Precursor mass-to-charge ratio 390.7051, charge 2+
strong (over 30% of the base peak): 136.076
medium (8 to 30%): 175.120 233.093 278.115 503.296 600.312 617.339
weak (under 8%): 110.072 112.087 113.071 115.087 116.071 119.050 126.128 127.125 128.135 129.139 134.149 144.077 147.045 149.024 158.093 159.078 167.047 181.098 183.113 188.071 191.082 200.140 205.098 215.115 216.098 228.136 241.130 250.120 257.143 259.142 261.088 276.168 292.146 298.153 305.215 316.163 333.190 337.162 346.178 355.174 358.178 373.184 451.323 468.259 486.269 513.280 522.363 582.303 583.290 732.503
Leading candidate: YNLGGTR
Est. probability: 95%
Next best: n/a
Modifications: none | Molecular formula: C33H53N11O11 | Theoretical neutral mass: 779.3926 Da | Intensity explained: 71% | Cleavages seen: 5 of 6 | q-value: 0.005 | Measured neutral mass: 779.396 Da | Stretches of unproven order: L3-G4
Explained peaks:
- imm(R-NH3), 112.087
- imm(Y), 136.076
- y1-NH3, 158.093
- int. GT, 159.078
- y1, 175.120
- int. NL-CO, 200.140
- int. GGT, 216.098
- int. NL, 228.136
- a2, 250.120
- y2-NH3, 259.142
- b2-NH3, 261.088
- y2, 276.168
- b2, 278.115
- y3-NH3, 316.163
- y3, 333.190
- b3-H2O, 373.184
- y5-NH3, 486.269
- y5, 503.296
- y6-NH3, 600.312
- y6, 617.339

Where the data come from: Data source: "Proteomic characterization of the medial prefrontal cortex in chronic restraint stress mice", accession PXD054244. This one is from Mus musculus. Digestion: trypsin. MS instrument: Orbitrap Fusion Lumos.